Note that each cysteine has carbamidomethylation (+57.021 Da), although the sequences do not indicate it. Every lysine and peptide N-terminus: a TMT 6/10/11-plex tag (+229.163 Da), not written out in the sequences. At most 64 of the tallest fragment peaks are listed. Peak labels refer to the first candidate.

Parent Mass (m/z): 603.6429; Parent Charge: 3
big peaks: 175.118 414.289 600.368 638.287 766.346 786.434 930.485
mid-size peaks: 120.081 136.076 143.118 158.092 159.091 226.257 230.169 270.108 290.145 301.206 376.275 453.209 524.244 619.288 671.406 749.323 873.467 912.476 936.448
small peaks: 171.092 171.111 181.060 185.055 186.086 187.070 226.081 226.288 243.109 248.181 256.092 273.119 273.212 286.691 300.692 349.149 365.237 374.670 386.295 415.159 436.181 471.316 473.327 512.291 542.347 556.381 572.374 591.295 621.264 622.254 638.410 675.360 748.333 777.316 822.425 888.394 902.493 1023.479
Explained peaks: y1 +R 175.118, y2 +D 290.145, y3 +Y 453.209, y4 +A 524.244, y5 +N 638.287, y6 +Q 766.346, y8 +GI 936.448, y9 +S 1023.479, b1 +A 301.206, b2 +L 414.289, b3 +W 600.368, b4 +A 671.406, b5 +D 786.434, b6 +S 873.467, b7 +G 930.485, y1-NH3 158.092, y2-NH3 273.119, y3-NH3 436.181, y5-NH3 621.264, y6-H2O 748.333, y6-NH3 749.323, y6-H2O^2 374.670, b7-H2O 912.476, a1 273.212, a2 386.295, a3 572.374, a7 902.493, int(GI-CO) 143.118, int(GI) 171.111, int(NA) 186.086, int(AD) 187.070, int(QN) 243.109, int(NAY) 349.149, Imm-Y 136.076, Imm-W 159.091, intact tag 230.169
Top candidate: ALWADSGIQNAYDR
Estimated probability: 99%
Matched intensity: 77%
Protein match: Guanine nucleotide-binding protein subunit alpha-13 (GNA13, Q14344)
Residues: 151-164
Organism: Homo sapiens
Residues the ladder does not order: none

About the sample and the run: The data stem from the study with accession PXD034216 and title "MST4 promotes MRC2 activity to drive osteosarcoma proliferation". Source species: Homo sapiens. Enzyme used for proteolysis: trypsin. Recorded with HCD fragmentation (instrument: Orbitrap Fusion).